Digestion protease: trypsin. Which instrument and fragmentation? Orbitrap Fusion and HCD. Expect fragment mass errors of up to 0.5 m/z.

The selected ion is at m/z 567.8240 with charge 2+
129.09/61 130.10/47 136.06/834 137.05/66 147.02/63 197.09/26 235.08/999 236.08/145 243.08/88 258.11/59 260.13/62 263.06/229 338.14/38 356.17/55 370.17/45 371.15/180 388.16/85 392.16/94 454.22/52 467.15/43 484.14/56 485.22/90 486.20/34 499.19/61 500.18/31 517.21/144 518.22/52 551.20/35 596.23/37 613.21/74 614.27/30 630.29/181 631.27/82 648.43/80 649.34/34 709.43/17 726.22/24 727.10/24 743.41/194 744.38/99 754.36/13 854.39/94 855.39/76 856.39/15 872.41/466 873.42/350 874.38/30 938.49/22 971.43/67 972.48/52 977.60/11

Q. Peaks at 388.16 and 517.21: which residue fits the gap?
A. A gap of 129.05 fits glutamate (E), residue mass 129.04.

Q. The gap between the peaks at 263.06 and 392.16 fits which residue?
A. The observed gap, 129.10, agrees with the residue mass of glutamate (E), 129.04.

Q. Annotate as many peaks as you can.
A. y1 at 147.02, y2 at 260.13, y3 at 388.16, y4 at 517.21, y5 at 630.29, y6 at 743.41, y7 at 872.41, b2 at 263.06, b3 at 392.16, y1-H2O at 129.09, y2-NH3 at 243.08, y3-H2O at 370.17, y3-NH3 at 371.15, y4-H2O at 499.19, y5-NH3 at 613.21, y7-H2O at 854.39, a2 at 235.08, y4 isotope at 518.22, y5-NH3 isotope at 614.27, y5 isotope at 631.27, y6 isotope at 744.38

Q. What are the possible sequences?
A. {"YVELLEQIK": "99%"}

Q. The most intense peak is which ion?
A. mz=235.08; ion=a2; description=the first 2 residues (YV), charge 1+, minus CO

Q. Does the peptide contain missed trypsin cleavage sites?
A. No missed sites.

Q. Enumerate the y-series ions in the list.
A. y1, y2, y3, y4, y5, y6 and y7.

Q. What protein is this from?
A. methylcrotonoyl-CoA carboxylase (LOC108714206, A0A8J1MYD4), residues 62 to 70 (not unique: other genes encoding it, 1).